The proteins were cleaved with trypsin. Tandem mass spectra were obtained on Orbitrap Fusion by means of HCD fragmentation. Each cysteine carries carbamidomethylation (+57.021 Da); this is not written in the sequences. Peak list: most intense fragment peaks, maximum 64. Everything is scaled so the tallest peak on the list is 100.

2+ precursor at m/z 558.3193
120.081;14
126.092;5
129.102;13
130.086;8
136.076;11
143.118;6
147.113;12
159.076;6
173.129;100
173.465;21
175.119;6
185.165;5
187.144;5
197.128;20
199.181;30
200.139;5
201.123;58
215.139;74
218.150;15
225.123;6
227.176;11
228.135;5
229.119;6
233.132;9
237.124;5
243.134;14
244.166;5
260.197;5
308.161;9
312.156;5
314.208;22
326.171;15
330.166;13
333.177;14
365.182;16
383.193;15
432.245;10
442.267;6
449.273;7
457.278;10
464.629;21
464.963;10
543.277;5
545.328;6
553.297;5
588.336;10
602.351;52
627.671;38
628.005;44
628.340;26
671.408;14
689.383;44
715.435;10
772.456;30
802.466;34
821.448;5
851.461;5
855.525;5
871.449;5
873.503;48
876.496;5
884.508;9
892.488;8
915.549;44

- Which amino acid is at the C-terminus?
  Lysine, i.e. K.

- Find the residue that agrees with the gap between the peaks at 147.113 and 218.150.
  A difference of 71.037 is observed; it matches alanine (A), residue mass 71.037.

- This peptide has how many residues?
  11 residues long.

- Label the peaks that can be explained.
  147.113 y1 +K | 218.150 y2 +A | 333.177 y3 +D | 432.245 y4 +V | 545.328 y5 +L | 602.351 y6 +G | 715.435 y7 +L | 772.456 y8 +G | 873.503 y9 +T | 243.134 b2 +EI | 129.102 y1-H2O | 130.086 y1-NH3 | 200.139 y2-H2O | 201.123 y2-NH3 | 225.123 b2-H2O | 326.171 b3-H2O | 383.193 b4-H2O | 553.297 b6-H2O | 215.139 a2 | 228.135 GLG internal

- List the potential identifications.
  EITGLGLVDAK
Chance of being right: 99%